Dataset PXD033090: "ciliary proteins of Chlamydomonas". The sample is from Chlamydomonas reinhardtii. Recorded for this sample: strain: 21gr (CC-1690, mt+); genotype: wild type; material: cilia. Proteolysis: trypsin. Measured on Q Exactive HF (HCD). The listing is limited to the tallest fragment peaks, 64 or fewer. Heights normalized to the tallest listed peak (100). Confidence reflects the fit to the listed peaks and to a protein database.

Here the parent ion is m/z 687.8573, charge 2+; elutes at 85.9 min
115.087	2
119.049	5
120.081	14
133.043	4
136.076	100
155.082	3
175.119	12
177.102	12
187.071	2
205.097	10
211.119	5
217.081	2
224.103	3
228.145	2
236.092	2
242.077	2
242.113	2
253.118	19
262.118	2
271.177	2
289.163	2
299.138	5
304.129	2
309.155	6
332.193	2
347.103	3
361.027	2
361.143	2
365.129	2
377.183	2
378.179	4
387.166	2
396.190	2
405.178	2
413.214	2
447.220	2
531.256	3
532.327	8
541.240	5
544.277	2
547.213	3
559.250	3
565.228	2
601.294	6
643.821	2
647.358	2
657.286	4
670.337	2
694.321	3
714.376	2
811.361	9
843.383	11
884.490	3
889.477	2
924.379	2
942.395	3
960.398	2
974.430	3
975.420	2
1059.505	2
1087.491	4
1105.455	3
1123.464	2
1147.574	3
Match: AREELEDMILR
Match probability: 0.99
Runners-up: none in contention
Formula: C57H99N17O20S
Error: +2.0 ppm
Share of listed intensity explained: 16%
Bond coverage: 7 of 10
Protein's organism: Chlamydomonas reinhardtii
Order not shown by the fragments: A1-R2, L5-E6
Annotated peaks:
115.087	2 = ?
119.049	5 = ?
120.081	14 = ?
133.043	4 = ?
136.076	100 = ?
155.082	3 = ?
175.119	12 = y1+
177.102	12 = ?
187.071	2 = ?
205.097	10 = ?
211.119	5 = b2-NH3+
217.081	2 = ?
224.103	3 = ?
228.145	2 = b2+
236.092	2 = ?
242.077	2 = ?
242.113	2 = ?
253.118	19 = ?
262.118	2 = ?
271.177	2 = y2-NH3+
289.163	2 = ?
299.138	5 = ?
304.129	2 = ?
309.155	6 = ?
332.193	2 = ?
347.103	3 = ?
361.027	2 = ?
361.143	2 = ?
365.129	2 = ?
377.183	2 = ?
378.179	4 = ?
387.166	2 = ?
396.190	2 = ?
405.178	2 = ?
413.214	2 = ?
447.220	2 = ?
531.256	3 = ?
532.327	8 = y4+
541.240	5 = ?
544.277	2 = ?
547.213	3 = ?
559.250	3 = ?
565.228	2 = ?
601.294	6 = ?
643.821	2 = y10-NH3++
647.358	2 = y5+
657.286	4 = ?
670.337	2 = ?
694.321	3 = ?
714.376	2 = ?
811.361	9 = ?
843.383	11 = b7+
884.490	3 = ?
889.477	2 = y7+
924.379	2 = ?
942.395	3 = ?
960.398	2 = ?
974.430	3 = b8+
975.420	2 = ?
1059.505	2 = ?
1087.491	4 = b9+
1105.455	3 = ?
1123.464	2 = ?
1147.574	3 = y9+
Looks chimeric with: GFGSDTPGPGSYYA, 2+, precursor 688.30. Ions: b2+ = 205.097 | y2+ = 253.118 | b3+ = 262.118 | b6+ = 565.228 | y6+ = 657.286 | y8+ = 811.361 | b11+ = 960.398 | b12+ = 1123.464